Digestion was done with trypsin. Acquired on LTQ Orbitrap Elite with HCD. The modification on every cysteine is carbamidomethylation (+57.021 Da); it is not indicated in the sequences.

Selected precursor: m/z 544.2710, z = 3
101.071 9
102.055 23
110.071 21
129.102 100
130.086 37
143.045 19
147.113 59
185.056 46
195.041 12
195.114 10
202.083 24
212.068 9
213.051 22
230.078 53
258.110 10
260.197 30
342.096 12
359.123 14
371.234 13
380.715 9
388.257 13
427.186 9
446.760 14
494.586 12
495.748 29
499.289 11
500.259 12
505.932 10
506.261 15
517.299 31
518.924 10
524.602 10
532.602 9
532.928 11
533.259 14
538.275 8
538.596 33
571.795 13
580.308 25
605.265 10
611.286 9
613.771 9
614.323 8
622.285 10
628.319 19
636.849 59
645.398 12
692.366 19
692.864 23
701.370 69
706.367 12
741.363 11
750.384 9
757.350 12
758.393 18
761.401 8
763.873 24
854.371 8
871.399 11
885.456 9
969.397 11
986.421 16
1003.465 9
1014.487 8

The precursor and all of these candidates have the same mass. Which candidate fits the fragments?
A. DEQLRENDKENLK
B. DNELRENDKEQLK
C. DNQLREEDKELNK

Answer: B, DNELRENDKEQLK. Matched b and y fragment ions: 3 for A, 16 for B and 4 for C.

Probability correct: 0.99
Annotated peaks:
y1-H2O: 129.102
y11++: 701.370
y10++: 636.849
y1: 147.113
b2: 230.078
y1-NH3: 130.086
precursor-NH3+++: 538.596
y4: 517.299
y2: 260.197
y9++: 580.308
a2: 202.083
imm E: 102.055
y11-NH3++: 692.864
b2-NH3: 213.051
y11-H2O++: 692.366
y12++: 758.393
b8: 986.421
b3: 359.123
y3-NH3: 371.234
y3: 388.257
y9-NH3++: 571.795
b6: 757.350
b3-NH3: 342.096
y5: 645.398
b8-NH3: 969.397
b7: 871.399
y4-H2O: 499.289
internal EQ: 258.110
y12+++: 505.932
b10++: 622.285
y6++: 380.715
b10-NH3++: 613.771
b2-H2O: 212.068
b5-NH3: 611.286
imm Q: 101.071
precursor-H2O+++: 538.275
b7-NH3: 854.371